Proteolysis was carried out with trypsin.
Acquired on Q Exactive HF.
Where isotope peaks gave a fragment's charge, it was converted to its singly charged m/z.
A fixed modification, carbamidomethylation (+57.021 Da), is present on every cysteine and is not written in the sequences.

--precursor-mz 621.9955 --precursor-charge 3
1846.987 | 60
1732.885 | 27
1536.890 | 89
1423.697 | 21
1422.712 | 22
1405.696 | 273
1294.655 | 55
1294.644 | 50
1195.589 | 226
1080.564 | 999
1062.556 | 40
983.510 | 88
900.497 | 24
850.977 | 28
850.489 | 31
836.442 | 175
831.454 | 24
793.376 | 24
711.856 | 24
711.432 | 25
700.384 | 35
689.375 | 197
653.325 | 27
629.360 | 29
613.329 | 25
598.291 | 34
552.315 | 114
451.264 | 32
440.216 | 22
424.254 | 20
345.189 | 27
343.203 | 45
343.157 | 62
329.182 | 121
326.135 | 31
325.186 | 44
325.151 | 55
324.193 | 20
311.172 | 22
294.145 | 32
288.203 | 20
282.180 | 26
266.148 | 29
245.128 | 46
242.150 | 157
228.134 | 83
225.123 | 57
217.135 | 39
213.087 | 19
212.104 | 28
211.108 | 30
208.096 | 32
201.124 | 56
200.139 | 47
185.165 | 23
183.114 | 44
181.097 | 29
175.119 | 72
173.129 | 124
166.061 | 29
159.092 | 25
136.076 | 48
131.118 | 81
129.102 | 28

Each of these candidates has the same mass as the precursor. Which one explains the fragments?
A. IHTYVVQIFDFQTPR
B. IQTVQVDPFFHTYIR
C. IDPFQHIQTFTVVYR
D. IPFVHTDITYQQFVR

Answer: B

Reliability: 0.99
Peak annotations:
175.119 y1
288.203 y2
451.264 y3
552.315 y4
689.375 y5
345.189 y5++
836.442 y6
983.510 y7
1080.564 y8
1195.589 y9
598.291 y9++
1294.655 y10
1422.712 y11
711.856 y11++
242.150 b2
1062.556 y8-H2O
1405.696 y11-NH3
1732.885 y14-H2O
225.123 b2-NH3
325.186 b3-H2O
424.254 b4-H2O
173.129 int(TV-CO)
183.114 int(TV-H2O)
200.139 int(VQ-CO)
201.124 int(TV)
213.087 int(DP)
217.135 int(PF-CO)
228.134 int(VQ)
245.128 int(PF)
311.172 int(QTV-H2O)
329.182 int(QTV)
440.216 int(QVDP)
136.076 Imm-Y